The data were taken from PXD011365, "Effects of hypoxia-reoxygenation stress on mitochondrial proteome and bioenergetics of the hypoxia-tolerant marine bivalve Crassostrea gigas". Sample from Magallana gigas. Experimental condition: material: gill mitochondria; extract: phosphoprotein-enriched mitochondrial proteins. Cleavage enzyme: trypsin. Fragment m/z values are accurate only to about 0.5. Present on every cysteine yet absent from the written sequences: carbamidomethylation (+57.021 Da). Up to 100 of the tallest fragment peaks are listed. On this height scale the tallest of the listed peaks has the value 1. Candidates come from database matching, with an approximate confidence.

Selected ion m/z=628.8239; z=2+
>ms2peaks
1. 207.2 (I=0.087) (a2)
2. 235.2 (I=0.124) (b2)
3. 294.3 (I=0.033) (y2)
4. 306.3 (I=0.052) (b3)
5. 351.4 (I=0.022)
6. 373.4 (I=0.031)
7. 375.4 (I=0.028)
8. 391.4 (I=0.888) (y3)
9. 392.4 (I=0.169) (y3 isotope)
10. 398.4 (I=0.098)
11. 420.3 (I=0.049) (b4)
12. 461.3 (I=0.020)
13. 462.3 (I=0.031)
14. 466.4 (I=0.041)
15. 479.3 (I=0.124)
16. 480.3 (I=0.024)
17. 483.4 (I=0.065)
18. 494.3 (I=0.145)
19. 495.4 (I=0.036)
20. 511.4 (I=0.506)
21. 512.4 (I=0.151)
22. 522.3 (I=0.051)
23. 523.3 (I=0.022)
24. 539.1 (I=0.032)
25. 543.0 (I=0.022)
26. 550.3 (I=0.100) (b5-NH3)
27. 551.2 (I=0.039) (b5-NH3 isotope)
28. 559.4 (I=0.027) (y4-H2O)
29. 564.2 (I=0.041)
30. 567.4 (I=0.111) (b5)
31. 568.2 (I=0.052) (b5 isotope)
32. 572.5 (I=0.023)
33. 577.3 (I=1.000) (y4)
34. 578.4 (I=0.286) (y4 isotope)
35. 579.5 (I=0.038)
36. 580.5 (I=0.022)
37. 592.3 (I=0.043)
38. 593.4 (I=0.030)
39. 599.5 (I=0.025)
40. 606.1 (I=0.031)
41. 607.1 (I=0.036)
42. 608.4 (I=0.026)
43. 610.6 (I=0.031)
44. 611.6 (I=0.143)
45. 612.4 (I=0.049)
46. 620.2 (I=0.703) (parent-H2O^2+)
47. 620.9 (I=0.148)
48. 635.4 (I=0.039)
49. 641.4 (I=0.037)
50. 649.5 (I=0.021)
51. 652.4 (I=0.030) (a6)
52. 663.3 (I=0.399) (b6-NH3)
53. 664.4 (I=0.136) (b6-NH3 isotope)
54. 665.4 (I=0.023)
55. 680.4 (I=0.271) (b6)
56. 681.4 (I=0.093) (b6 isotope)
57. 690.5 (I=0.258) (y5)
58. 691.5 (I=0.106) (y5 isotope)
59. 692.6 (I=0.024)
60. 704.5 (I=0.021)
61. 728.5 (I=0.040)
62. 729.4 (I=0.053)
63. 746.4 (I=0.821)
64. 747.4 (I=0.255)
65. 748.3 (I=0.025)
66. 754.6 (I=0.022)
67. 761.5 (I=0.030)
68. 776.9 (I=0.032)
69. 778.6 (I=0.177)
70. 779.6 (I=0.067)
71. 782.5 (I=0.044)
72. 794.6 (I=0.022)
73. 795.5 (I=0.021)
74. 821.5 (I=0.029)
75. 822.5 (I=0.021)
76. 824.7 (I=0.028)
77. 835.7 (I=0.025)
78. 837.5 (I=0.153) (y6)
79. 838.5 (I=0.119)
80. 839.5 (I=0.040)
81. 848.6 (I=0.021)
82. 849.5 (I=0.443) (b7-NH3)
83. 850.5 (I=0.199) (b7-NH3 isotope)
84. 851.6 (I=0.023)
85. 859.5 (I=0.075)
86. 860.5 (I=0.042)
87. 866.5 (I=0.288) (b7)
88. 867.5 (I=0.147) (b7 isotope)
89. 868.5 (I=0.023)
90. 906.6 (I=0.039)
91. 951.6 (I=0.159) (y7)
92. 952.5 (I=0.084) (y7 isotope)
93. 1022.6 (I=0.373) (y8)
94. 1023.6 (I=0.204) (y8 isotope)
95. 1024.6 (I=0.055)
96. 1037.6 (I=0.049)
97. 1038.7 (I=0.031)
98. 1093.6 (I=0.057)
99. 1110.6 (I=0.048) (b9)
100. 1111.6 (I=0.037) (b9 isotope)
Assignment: YAANFLWPFK
How sure: 99%
PTMs: none | Formula: C65H85N13O13 | Calculated mass: 1255.6390 Da | Cleavages seen: 8 of 9